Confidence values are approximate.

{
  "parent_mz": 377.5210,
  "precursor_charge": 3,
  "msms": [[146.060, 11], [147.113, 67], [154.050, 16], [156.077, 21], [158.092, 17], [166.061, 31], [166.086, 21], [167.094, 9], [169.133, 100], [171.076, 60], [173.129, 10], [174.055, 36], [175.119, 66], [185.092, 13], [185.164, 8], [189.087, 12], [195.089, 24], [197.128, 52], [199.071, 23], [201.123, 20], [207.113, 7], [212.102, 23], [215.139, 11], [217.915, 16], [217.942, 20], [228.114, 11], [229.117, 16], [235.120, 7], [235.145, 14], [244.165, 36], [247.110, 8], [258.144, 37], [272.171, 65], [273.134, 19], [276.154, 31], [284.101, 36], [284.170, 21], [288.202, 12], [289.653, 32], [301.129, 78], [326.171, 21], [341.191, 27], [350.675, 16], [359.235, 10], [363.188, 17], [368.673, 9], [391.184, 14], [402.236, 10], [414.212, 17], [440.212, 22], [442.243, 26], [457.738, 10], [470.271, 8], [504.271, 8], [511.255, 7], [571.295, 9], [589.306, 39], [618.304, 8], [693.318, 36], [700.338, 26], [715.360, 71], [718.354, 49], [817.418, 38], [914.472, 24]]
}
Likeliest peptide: ESPVEFTGHK
ID confidence: firm
Runners-up: none close
Modifications: none
Mass error: +0.7 ppm
Share of listed intensity explained: 25%
Bonds covered: 8 of 9
Protein: Polynucleotide 5'-hydroxyl-kinase NOL9 (NOL9, Q5SY16)
Location: 486-495
Peak labels: 147.113 [y1] | 284.170 [y2] | 341.191 [y3] | 442.243 [y4] | 589.306 [y5] | 718.354 [y6] | 817.418 [y7] | 914.472 [y8] | 457.738 [y8++] | 571.295 [y5-H2O] | 700.338 [y6-H2O] | 350.675 [y6-H2O++] | 199.071 [b2-H2O] | 189.087 [a2] | 326.171 [internal PVE]

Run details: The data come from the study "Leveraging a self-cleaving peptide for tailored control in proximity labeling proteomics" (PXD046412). The origin of the sample is Homo sapiens. Sample details: material: cells; extract: streptavidin pull-down of biotinylated proteins. Cleavage enzyme: trypsin. Measurements were performed with Q Exactive HF as the instrument. Multiply charged fragments may be listed at their singly charged m/z, since the data were charge-deconvoluted.